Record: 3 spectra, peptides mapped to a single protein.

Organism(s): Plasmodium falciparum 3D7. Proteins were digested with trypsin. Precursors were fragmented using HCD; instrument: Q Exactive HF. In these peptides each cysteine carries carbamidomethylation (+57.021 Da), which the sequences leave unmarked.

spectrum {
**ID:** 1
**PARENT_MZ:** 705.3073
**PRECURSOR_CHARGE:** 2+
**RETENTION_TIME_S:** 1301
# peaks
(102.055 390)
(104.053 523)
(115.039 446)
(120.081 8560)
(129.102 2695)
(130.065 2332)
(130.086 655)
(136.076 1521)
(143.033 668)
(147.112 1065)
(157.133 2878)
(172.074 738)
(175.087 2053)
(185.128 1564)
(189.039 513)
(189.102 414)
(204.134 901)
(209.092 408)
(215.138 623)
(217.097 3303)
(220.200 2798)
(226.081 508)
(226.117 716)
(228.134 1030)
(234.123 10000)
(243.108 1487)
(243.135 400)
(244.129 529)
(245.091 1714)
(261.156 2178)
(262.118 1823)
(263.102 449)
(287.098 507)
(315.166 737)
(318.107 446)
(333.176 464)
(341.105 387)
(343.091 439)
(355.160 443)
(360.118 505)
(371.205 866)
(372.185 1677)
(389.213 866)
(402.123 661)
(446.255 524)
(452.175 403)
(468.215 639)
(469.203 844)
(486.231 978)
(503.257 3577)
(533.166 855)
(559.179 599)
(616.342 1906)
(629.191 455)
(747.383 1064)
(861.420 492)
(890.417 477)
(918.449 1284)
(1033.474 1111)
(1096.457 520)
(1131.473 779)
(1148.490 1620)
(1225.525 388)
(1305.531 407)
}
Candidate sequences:
- NFDDGNMLNQNK [99%]
Peaks accounted for: y1 +K (147.112), y2 +N (261.156), y3 +Q (389.213), y4 +N (503.257), y5 +L (616.342), y6 +M (747.383), y7 +N (861.420), y8 +G (918.449), y9 +D (1033.474), y10 +D (1148.490), b2 +NF (262.118), y1-H2O (129.102), y1-NH3 (130.086), y2-NH3 (244.129), y3-H2O (371.205), y3-NH3 (372.185), y4-NH3 (486.231), b2-NH3 (245.091), b3-NH3 (360.118), a2 (234.123), int. LN (228.134), int. NQ (243.108), int. FD (263.102), int. DGN (287.098), int. DDGN (402.123), imm. M (104.053), imm. F (120.081)

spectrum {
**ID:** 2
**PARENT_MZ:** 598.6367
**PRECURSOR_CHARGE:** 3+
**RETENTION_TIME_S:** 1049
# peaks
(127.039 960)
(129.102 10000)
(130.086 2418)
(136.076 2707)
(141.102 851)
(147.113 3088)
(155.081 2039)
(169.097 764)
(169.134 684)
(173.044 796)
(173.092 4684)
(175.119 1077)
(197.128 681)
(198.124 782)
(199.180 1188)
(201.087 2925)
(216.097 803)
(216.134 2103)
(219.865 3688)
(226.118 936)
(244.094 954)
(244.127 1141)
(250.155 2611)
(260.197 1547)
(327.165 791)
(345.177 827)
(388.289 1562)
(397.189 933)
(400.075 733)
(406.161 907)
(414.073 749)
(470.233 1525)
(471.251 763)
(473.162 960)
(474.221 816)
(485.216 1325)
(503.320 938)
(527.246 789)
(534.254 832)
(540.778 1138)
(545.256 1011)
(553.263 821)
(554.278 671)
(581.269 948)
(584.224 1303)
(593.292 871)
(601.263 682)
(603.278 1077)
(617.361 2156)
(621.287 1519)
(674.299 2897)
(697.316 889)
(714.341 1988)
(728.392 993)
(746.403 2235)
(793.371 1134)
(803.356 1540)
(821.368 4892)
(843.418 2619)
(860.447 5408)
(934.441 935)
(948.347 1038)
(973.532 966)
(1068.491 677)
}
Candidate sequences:
- AESKEEFINENDKIK [99%]
Peaks accounted for: y1 +K (147.113), y2 +I (260.197), y3 +K (388.289), y4 +D (503.320), y5 +N (617.361), y6 +E (746.403), y7 +N (860.447), y8 +I (973.532), b2 +AE (201.087), b5 +SKE (545.256), b6 +E (674.299), b7 +F (821.368), y1-H2O (129.102), y1-NH3 (130.086), y6-H2O (728.392), y7-NH3 (843.418), b5-H2O (527.246), b7-H2O (803.356), a2 (173.092), a7 (793.371), int. SK-H2O (198.124), int. NE-CO (216.097), int. SK (216.134), int. NE (244.094), int. DK (244.127), int. ESK-H2O (327.165), int. ESK (345.177), int. EEF (406.161), int. NEND (473.162), int. ESKE (474.221), int. KEEF (534.254)

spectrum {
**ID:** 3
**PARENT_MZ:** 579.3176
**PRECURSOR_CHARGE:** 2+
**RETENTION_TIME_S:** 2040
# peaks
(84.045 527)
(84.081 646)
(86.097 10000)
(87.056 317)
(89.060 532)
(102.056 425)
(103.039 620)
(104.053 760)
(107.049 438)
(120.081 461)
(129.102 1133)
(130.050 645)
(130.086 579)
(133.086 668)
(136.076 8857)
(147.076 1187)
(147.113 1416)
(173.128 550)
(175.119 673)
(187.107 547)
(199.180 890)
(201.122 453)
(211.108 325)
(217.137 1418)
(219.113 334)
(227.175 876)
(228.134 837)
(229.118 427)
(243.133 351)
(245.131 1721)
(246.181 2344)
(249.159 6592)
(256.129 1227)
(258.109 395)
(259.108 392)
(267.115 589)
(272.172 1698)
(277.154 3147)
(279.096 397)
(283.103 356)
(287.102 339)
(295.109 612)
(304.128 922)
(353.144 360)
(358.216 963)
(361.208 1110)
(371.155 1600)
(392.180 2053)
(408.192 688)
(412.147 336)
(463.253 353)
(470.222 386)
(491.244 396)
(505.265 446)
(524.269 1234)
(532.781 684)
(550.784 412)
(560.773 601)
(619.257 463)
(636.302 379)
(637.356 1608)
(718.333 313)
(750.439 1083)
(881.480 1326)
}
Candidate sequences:
- LYMILYDVK [99%]
Peaks accounted for: y1 +K (147.113), y2 +V (246.181), y3 +D (361.208), y4 +Y (524.269), y5 +L (637.356), y6 +I (750.439), y7 +M (881.480), b2 +LY (277.154), b3 +M (408.192), y1-H2O (129.102), y1-NH3 (130.086), a2 (249.159), int. IL-CO (199.180), int. MI-CO (217.137), int. IL (227.175), int. MI (245.131), int. YM-CO (267.115), int. YD (279.096), int. YM (295.109), int. MIL (358.216), int. LYD (392.180), int. ILYD (505.265), imm. K-NH3 (84.081), imm. L/I (86.097), imm. M (104.053), imm. Y (136.076)

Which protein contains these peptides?
Erythrocyte membrane-associated antigen (PF3D7_0703500, Q8IC35).